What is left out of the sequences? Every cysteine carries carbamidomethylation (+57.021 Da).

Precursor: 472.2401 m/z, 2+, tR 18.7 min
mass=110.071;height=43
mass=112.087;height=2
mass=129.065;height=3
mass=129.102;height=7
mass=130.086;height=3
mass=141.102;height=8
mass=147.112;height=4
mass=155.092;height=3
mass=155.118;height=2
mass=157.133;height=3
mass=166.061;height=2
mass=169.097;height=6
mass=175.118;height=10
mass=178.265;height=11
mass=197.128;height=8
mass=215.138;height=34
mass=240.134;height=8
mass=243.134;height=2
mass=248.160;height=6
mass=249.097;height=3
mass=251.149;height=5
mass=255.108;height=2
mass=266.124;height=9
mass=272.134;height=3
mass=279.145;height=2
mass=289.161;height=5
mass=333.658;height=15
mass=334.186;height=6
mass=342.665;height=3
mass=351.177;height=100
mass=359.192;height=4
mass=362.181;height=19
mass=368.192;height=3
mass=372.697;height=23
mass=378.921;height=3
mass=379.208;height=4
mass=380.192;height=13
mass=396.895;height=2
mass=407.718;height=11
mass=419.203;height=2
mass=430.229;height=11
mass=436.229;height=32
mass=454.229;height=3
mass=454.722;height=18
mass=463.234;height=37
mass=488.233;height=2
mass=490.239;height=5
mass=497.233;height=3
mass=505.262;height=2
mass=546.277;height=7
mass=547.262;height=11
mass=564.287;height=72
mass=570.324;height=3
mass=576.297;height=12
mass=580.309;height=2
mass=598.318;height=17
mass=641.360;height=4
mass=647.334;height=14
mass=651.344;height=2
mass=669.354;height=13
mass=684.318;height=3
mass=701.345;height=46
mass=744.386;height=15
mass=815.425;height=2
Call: EIHQFNR 99%
Modifications: none
Monoisotopic mass: 942.4672 Da
Intensity explained: 65%
Protein match: Spectrin beta chain (SPTBN1, A0A2I3M122)
Residues: 1488-1494
Measured neutral mass: 942.466 Da
Marked peaks: {"immonium H": 110.071, "immonium R-NH3": 112.087, "y1": 175.118, "a2": 215.138, "b2": 243.134, "int IH": 251.149, "int HQ": 266.124, "y2-NH3": 272.134, "y2": 289.161, "y5-NH3++": 342.665, "y5++": 351.177, "b3-H2O": 362.181, "int IHQ": 379.208, "b3": 380.192, "y6++": 407.718, "y3-NH3": 419.203, "y3": 436.229, "precursor-H2O++": 463.234, "b4-H2O": 490.239, "y4-H2O": 546.277, "y4-NH3": 547.262, "y4": 564.287, "y5-NH3": 684.318, "y5": 701.345}
Probable second peptide in the scan: KTEAPAAPAAQETK, charge 3, m/z 471.58; its peaks: y1 147.112, y2 248.160, b3 359.192, b4 430.229, y4 505.262, y5 576.297, b6 598.318, y6 647.334, b7 669.354, y7 744.386, y8 815.425

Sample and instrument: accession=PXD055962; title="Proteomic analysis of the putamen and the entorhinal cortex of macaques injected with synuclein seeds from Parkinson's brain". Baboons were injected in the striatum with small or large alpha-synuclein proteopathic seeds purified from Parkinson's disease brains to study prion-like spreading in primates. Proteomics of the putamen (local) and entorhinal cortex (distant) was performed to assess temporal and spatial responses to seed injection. Recorded for this sample: organism: Papio (baboon). The protease used was trypsin. Fragmentation by HCD; spectra measured on Orbitrap Fusion Lumos.